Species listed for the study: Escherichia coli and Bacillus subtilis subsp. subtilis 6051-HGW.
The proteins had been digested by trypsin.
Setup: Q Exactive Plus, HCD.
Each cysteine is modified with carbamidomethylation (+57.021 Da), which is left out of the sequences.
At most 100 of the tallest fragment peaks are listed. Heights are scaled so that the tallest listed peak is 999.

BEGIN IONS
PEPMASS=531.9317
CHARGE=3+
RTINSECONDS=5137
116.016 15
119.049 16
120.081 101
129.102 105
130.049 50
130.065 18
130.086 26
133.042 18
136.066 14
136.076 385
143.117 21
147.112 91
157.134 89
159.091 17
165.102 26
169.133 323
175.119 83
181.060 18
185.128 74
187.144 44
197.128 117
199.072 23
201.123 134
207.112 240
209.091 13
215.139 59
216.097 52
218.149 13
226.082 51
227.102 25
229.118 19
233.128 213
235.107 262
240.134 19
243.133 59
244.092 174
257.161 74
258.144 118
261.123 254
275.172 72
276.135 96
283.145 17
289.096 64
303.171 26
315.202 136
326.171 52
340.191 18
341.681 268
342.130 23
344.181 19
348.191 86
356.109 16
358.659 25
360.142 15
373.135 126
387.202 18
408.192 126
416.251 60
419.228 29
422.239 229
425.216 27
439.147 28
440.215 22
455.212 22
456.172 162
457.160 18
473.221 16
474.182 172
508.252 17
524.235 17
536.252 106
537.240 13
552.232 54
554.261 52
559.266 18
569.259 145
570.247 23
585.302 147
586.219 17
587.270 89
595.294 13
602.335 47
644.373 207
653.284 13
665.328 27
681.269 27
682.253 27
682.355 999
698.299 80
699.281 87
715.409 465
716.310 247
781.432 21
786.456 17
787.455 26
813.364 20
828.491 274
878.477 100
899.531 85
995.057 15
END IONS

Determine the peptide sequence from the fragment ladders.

The precursor, m/z 531.9317 with charge state 3+, has neutral mass 1592.773 Da.

Beginning at water plus a proton (19.018), read the y ions from the C-terminus:
y1 147.112: +128.094 = K
y2 275.172: +128.060 = Q
y3 422.239: +147.067 = F
y4 585.302: +163.063 = Y
y5 682.355: +97.053 = P
y7 878.477: +196.122 = tentatively P + V, order unknown
From the end of the y ladder to the whole peptide (MH+): 715.30 = an unassigned stretch

Series: b; read from: N-terminus; start: a proton (1.007):
b2 244.092: +243.085 = tentatively D + Q, or E + N, or G + W, order unknown
b3 373.135: +129.043 = E
b4 474.182: +101.047 = T
b5 587.270: +113.088 = L/I
b6 716.310: +129.040 = E
b7 813.364: +97.054 = P

Across the two ladders, b 813.364 to the complement of y 682.355: 99.07 = V

Reading, N- to C-terminus: [243.085 Da]ETLEPVPYFQK (unresolved stretches are given as masses). Leu and Ile weigh the same, so both are written L.

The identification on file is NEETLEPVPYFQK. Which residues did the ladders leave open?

243.085: NE, 243.086 by calculation
Whole peptide: calculated 1592.772 Da, measured 1592.773.

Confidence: 0.99
Labelled peaks: imm F at 120.081; y1-H2O at 129.102; y1-NH3 at 130.086; imm Y at 136.076; y1 at 147.112; PV-CO internal at 169.133; TL-CO internal at 187.144; PV internal at 197.128; EP-H2O internal at 209.091; TL internal at 215.139; a2 at 216.097; b2-H2O at 226.082; EP internal at 227.102; PY-CO internal at 233.128; LE internal at 243.133; b2 at 244.092; y2-H2O at 257.161; y2-NH3 at 258.144; PY internal at 261.123; y2 at 275.172; FQ internal at 276.135; EPV internal at 326.171; y5++ at 341.681; EET-H2O internal at 342.130; ETL internal at 344.181; b3-NH3 at 356.109; EET internal at 360.142; b3 at 373.135; PYF internal at 408.192; y3 at 422.239; b4-H2O at 456.172; b4-NH3 at 457.160; EETL internal at 473.221; b4 at 474.182; PYFQ internal at 536.252; b5-H2O at 569.259; y4 at 585.302; b5 at 587.270; y5-NH3 at 665.328; y5 at 682.355; b6-H2O at 698.299; b6-NH3 at 699.281; b6 at 716.310; b7 at 813.364; y7 at 878.477
Likely also present: YAIALNLER (2+), giving y1 at 175.119; b2 at 235.107; b3 at 348.191; b4 at 419.228; y5 at 644.373; y6 at 715.409; y7 at 828.491; y8 at 899.531